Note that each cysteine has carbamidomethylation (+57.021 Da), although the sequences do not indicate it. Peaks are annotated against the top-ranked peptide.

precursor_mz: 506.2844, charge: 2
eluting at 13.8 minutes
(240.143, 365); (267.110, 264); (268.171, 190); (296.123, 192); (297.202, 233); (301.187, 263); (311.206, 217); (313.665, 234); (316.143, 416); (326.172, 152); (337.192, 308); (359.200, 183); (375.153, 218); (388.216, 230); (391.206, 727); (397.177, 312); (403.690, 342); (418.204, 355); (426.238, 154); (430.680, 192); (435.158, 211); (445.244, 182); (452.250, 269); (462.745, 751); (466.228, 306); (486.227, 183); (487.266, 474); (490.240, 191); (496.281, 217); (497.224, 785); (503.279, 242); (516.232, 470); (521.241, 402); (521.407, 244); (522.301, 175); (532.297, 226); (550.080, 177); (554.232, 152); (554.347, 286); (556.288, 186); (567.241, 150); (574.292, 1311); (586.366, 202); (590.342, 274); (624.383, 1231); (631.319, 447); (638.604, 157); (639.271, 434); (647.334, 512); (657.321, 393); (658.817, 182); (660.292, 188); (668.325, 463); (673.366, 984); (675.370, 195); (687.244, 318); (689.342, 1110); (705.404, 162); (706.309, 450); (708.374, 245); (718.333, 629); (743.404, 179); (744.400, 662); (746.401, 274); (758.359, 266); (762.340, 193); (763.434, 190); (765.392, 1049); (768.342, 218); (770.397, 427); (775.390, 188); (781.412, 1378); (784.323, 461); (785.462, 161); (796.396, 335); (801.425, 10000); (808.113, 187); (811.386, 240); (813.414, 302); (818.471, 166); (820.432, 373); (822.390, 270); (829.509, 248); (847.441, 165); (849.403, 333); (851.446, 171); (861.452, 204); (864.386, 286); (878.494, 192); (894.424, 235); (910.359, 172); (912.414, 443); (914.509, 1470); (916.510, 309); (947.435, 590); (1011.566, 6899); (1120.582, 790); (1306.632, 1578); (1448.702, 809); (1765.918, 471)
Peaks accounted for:
ion	m/z
y4	487.266
y5	574.292
y6	673.366
y7	744.400
y8	801.425
y9	914.509
y5-H2O	556.288
b8-H2O	705.404
b9-NH3	820.432
parent	1011.566
Proposed peptide: PIGAVSPTNR (0.99)
PTMs: none
Chemical formula: C43H74N14O14
Bond coverage: 6 of 9
Residues the ladder does not order: P7-R10

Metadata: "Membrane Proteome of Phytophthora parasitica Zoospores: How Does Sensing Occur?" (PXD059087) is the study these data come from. Species sampled: Phytophthora nicotianae. Sample conditions: material: zoospore flagella membrane fraction; time: zoospore stage; medium: V8 liquid medium, then 2% water agar for 7 days, zoospores released in water; extract: membrane-enriched (Mem-PER), SDS-PAGE gel band in-gel tryptic digest. Enzymatic digestion was performed using trypsin. The peptides were measured on timsTOF Pro.